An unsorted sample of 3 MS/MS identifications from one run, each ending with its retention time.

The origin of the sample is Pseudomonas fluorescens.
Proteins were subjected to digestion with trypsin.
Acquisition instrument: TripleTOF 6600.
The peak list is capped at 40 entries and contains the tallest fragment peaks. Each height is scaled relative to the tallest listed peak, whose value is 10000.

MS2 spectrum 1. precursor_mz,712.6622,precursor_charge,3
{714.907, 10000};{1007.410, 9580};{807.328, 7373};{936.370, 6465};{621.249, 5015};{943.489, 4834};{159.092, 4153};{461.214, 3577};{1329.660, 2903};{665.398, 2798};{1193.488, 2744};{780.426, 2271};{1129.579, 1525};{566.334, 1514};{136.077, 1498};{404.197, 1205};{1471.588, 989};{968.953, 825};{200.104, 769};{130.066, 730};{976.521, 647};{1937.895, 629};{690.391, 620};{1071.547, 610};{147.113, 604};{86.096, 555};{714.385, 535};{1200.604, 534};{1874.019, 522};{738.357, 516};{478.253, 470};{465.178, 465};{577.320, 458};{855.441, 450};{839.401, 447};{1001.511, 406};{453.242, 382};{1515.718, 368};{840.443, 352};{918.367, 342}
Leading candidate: AQGPVLVDYWAEWC[+57.0215]GPC[+57.0215]K
Confidence in the match: 99%
Annotation:
- 86.096: imm. L/I
- 136.077: imm. Y
- 147.113: y1
- 159.092: imm. W
- 200.104: b2
- 404.197: y3
- 453.242: b5
- 461.214: y4
- 465.178: internal DYW
- 566.334: b6
- 621.249: y5
- 665.398: b7
- 780.426: b8
- 807.328: y6
- 918.367: y7-H2O
- 936.370: y7
- 943.489: b9
- 1007.410: y8
- 1129.579: b10
- 1193.488: y9
- 1200.604: b11
- 1329.660: b12
- 1471.588: y11
- 1515.718: b13
tR = 95.0 min

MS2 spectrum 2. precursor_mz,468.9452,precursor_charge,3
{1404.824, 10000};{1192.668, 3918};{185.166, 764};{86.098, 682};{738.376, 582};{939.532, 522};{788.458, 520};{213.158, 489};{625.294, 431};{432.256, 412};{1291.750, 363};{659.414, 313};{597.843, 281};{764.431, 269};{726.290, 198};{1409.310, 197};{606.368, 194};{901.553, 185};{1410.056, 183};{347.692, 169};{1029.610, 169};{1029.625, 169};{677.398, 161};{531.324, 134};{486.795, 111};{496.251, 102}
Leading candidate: IVYGALEKVKER
Confidence in the match: 99%
Annotation:
- 86.098: imm. L/I
- 185.166: a2
- 213.158: b2
- 432.256: y3
- 486.795: y8^2
- 531.324: y4
- 659.414: y5
- 788.458: y6
- 901.553: y7
- 1029.610: y9
- 1192.668: y10
- 1291.750: y11
- 1404.824: prec
tR = 48.2 min

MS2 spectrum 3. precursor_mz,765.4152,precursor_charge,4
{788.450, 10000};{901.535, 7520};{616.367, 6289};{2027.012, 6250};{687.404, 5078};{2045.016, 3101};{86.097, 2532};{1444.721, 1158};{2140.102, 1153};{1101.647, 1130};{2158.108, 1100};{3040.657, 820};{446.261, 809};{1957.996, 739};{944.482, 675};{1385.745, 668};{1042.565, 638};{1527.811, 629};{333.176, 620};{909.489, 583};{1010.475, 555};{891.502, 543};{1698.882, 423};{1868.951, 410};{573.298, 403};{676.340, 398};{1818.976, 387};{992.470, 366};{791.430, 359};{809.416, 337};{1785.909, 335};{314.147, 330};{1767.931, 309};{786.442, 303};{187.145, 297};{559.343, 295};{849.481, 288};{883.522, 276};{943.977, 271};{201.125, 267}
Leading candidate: VTMQLDKKVDNLPTDSTASILTAGLLGEK
Confidence in the match: 99%
Annotation:
- 86.097: imm. L/I
- 201.125: b2
- 333.176: y3
- 446.261: y4
- 559.343: y5
- 573.298: b5
- 616.367: y6
- 687.404: y7
- 788.450: y8
- 791.430: b22^3
- 883.522: y9-H2O
- 901.535: y9
- 909.489: b26^3
- 943.977: b17^2
- 1101.647: y11
- 1385.745: b12
- 1698.882: b15
- 1785.909: b16
- 1868.951: b17-H2O
- 1957.996: b18
- 2027.012: b19-H2O
- 2045.016: b19
- 2140.102: b20-H2O
- 2158.108: b20
tR = 90.6 min